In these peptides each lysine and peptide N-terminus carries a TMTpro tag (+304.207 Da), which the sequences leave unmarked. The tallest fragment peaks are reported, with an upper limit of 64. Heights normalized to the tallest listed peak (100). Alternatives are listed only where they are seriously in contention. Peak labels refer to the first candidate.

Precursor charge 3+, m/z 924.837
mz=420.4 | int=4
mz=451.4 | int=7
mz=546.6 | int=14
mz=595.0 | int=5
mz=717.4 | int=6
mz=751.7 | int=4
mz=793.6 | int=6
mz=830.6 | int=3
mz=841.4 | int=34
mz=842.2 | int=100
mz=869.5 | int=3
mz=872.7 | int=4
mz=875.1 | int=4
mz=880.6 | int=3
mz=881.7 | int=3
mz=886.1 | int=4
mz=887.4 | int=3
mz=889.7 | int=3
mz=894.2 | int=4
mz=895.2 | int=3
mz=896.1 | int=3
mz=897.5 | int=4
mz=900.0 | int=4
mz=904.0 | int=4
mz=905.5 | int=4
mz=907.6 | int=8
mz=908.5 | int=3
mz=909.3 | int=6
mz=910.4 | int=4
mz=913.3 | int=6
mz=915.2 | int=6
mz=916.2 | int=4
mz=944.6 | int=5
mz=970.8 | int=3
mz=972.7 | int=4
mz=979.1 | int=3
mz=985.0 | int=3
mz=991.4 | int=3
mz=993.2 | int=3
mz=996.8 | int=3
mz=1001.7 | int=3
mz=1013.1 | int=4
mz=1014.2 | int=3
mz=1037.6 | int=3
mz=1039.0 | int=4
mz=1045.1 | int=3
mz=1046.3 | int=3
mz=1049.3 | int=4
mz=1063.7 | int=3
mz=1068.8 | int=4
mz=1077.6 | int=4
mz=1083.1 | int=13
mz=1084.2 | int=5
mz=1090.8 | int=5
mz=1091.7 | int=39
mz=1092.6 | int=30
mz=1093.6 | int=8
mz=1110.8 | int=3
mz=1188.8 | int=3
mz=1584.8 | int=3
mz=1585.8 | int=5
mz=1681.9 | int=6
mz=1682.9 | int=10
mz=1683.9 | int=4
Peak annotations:
b1	420.4
b7(2+)	546.6
b4	717.4
b5	830.6
y14(2+)	841.4
y15(2+)	915.2
b6	944.6
b15(2+)	970.8
b17-H2O(2+) or b17-NH3(2+)	1083.1
b7 or b17(2+)	1091.7
b8	1188.8
y13	1584.8
y14	1681.9
Ranked matches:
- DPSLLNFPPPLPALYELWETR - 90%
Formula: C126[13C]7H199N27[15N]2O35
Calculated mass: 2771.4859 Da
Explained intensity: 29%
Cleavages seen: 7 of 20
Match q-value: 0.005
Protein: Delta(14)-sterol reductase LBR (LBR, Q14739)
Residues: 237-257
Organism: Homo sapiens
Neutral mass: 2771.489 Da
Order taken from the database: P2-L4, P9-Y15, E16-R21

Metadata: The biological source of the sample is Homo sapiens. The sample: strain: HEK293T; material: cultured cells; extract: AHA-labelled newly synthesized proteins, streptavidin enrichment. Proteins were proteolysed with trypsin. Fragment spectra were generated by CID and measured on Orbitrap Fusion Lumos. Expect fragment mass errors of up to 0.5 m/z.